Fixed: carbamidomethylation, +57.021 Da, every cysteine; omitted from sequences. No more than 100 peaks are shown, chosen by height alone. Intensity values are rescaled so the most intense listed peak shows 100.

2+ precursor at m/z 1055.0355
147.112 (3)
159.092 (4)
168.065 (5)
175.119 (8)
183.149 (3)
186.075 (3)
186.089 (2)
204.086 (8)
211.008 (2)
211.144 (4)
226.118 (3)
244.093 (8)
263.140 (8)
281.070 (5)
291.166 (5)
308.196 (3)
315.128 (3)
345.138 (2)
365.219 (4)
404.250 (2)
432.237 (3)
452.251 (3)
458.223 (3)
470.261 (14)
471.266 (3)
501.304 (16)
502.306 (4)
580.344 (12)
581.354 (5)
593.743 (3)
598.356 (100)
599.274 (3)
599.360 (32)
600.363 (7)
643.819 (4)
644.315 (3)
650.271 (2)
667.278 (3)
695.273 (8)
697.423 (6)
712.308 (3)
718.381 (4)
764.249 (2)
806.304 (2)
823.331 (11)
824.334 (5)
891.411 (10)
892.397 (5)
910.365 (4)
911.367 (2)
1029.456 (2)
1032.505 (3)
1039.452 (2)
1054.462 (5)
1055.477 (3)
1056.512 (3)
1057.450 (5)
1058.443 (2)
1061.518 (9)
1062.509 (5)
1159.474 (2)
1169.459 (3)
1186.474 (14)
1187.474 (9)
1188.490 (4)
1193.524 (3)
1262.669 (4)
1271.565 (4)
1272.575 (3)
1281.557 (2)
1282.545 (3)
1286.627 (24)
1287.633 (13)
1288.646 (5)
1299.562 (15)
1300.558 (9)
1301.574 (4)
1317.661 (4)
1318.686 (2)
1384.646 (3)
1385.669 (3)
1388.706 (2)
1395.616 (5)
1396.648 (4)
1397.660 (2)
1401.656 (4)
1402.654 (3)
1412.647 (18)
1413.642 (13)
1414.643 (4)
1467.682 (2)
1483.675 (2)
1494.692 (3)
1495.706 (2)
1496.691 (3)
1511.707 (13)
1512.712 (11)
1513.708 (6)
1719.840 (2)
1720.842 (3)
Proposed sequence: DQAENHQSFEILVPPLGSK
How sure: 0.99
Close rivals: n/a
Chemical formula: C93H145N25O31 | Share of listed intensity explained: 61% | Backbone bonds with an ion: 13 of 18 | Measured neutral mass: 2108.056 Da | Residues the ladder does not order: D1-Q2, E4-H6, F9-E10, G17-S18
Fragment annotation:
- 147.11: y1
- 183.15: internal PL-CO
- 211.14: internal PL
- 244.09: b2
- 291.17: y3
- 308.20: internal PPL
- 315.13: b3
- 365.22: internal PPLG
- 404.25: y4
- 452.25: internal PPLGS
- 501.30: y5
- 502.31: y5 isotope
- 580.34: y6-H2O
- 593.74: b10++
- 598.36: y6
- 599.36: y6 isotope
- 600.36: y6 2nd isotope
- 667.28: a6
- 695.27: b6
- 697.42: y7
- 806.30: b7-NH3
- 823.33: b7
- 824.33: b7 isotope
- 910.37: b8
- 911.37: b8 isotope
- 1169.46: b10-NH3
- 1186.47: b10
- 1187.47: b10 isotope
- 1271.57: a11
- 1272.58: a11 isotope
- 1281.56: b11-H2O
- 1282.55: b11-NH3
- 1299.56: b11
- 1300.56: b11 isotope
- 1384.65: a12
- 1395.62: b12-NH3
- 1412.65: b12
- 1413.64: b12 isotope
- 1414.64: b12 2nd isotope
- 1494.69: b13-NH3
- 1495.71: b13-NH3 isotope
- 1511.71: b13
- 1512.71: b13 isotope
- 1513.71: b13 2nd isotope

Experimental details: Organism of origin: Ovis aries. The sample: strain: hair sheep. Proteolytic enzyme: trypsin. MS/MS acquired on Q Exactive Plus.